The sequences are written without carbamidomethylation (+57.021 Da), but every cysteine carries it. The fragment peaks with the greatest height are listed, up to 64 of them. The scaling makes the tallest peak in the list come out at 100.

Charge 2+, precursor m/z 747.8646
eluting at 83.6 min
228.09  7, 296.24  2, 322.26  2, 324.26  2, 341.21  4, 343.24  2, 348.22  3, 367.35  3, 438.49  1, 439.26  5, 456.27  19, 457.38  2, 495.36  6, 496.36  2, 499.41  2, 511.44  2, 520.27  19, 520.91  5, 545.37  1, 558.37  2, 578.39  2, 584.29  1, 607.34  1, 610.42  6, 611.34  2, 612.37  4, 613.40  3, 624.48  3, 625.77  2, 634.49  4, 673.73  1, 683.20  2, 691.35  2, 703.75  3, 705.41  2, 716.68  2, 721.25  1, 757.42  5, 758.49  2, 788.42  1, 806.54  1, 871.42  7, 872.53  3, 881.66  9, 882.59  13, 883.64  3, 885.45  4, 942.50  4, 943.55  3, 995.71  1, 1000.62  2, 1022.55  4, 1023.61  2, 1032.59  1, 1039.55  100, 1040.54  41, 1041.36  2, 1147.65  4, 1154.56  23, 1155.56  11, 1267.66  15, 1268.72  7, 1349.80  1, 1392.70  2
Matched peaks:
348.22 → y3 +SNK
495.36 → y4 +F
610.42 → y5 +D
757.42 → y6 +F
871.42 → y7 +N
942.50 → y8 +A
1039.55 → y9 +P
520.27 → y9++
1154.56 → y10 +D
1267.66 → y11 +L
634.49 → y11++
228.09 → b2 +LN
341.21 → b3 +L
456.27 → b4 +D
624.48 → b6 +PA
885.45 → b8 +NF
1147.65 → b10 +DF
1022.55 → y9-NH3
324.26 → b3-NH3
439.26 → b4-NH3
457.38 → b4 13C
496.36 → y4 13C
611.34 → y5 13C
758.49 → y6 13C
872.53 → y7 13C
943.55 → y8 13C
1023.61 → y9-NH3 13C
1040.54 → y9 13C
1155.56 → y10 13C
1268.72 → y11 13C
Peptide candidates:
  LNLDPANFDFSNK | 99%
Modified residues: none | Formula: C67H99N17O22 | Precursor error: -0.3 ppm | Bonds covered: 9 of 12 | Species: Mesomycoplasma hyopneumoniae | Order taken from the database: L1-N2, S11-K13

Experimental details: The study covers Mesomycoplasma hyopneumoniae 232 and Mycoplasma feriruminatoris. Cleaved with trypsin. How were the spectra acquired? On LTQ Orbitrap Velos, using CID. Fragment m/z values are accurate only to about 0.5.